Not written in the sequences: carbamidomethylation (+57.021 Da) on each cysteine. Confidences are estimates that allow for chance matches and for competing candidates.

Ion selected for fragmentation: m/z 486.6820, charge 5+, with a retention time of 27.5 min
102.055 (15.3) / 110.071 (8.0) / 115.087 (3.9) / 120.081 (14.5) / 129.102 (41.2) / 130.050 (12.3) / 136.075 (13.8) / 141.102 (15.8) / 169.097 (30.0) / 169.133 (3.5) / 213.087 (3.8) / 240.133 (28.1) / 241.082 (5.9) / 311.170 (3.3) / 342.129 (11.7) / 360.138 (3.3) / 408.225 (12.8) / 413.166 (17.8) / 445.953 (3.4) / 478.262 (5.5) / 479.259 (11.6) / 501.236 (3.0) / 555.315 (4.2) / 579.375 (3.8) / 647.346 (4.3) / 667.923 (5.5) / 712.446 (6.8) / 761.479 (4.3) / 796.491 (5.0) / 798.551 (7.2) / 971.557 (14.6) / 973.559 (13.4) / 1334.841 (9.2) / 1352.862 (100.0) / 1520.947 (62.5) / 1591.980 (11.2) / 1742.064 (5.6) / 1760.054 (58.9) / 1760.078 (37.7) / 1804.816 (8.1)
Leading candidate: [Acetyl]-SETAPAAPAAPAPVEKTPVKKKAK
Assignment confidence: highly likely
Calculated mass: 2428.3690 Da | Error: +1.9 ppm | Bond coverage: 8 of 23 | Taxon: Mus musculus | Measured neutral mass: 2428.374 Da
Peak annotations: 102.055 = a(1) | 129.102 = y(1)-H2O | 130.050 = b(1) | 141.102 = AP-CO internal | 169.097 = AP internal | 240.133 = APA internal | 241.082 = b(2)-H2O | 311.170 = APAA internal | 342.129 = b(3)-H2O | 360.138 = b(3) | 408.225 = PAAPA internal | 413.166 = b(4)-H2O | 479.259 = PAAPAA internal | 555.315 = PVEKT internal | 667.923 = y(12)-H2O^2+ | 712.446 = y(13)^2+ | 796.491 = y(15)^2+ | 798.551 = y(7) | 1334.841 = y(12)-H2O | 1352.862 = y(12) | 1520.947 = y(14) | 1591.980 = y(15) | 1742.064 = y(17)-H2O | 1760.078 = y(17)

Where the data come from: The sample derives from Mus musculus. The study asks whether raised plasma GLP-1 and PYY after bariatric surgery come from changes in gut hormone production. Peptides were profiled in stomach, intestinal regions and pancreas of mice after vertical sleeve gastrectomy or sham surgery. No protease digestion was performed before the peptides were measured. Run on Q Exactive.